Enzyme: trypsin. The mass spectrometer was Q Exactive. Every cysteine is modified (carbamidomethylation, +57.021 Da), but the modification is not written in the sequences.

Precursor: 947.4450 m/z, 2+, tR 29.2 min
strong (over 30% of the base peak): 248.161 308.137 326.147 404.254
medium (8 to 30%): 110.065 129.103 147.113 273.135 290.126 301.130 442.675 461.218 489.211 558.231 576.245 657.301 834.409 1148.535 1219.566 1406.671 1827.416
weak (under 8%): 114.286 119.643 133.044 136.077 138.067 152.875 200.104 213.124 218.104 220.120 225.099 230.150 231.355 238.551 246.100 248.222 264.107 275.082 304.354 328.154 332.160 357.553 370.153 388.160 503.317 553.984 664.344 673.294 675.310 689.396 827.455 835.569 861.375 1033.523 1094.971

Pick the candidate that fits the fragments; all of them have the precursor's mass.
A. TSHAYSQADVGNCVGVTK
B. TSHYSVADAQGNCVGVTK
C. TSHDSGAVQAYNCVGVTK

Answer: B, TSHYSVADAQGNCVGVTK. Matched b and y ions stand at 6 for A, 13 for B and 5 for C.

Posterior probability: 99%
Identified fragments: 129.103 is y1-H2O, 133.044 is imm. C(cam), 136.077 is imm. Y, 147.113 is y1, 200.104 is internal AQ, 225.099 is internal SH, 230.150 is y2-H2O, 248.161 is y2, 273.135 is internal HY-CO, 275.082 is internal NC, 301.130 is internal HY, 308.137 is b3-H2O, 326.147 is b3, 370.153 is internal SHY-H2O, 388.160 is internal SHY, 404.254 is y4, 461.218 is a4, 489.211 is b4, 503.317 is y5, 558.231 is b5-H2O, 576.245 is b5, 657.301 is b6-H2O, 675.310 is b6, 834.409 is y8, 861.375 is b8, 1033.523 is y10, 1148.535 is y11, 1219.566 is y12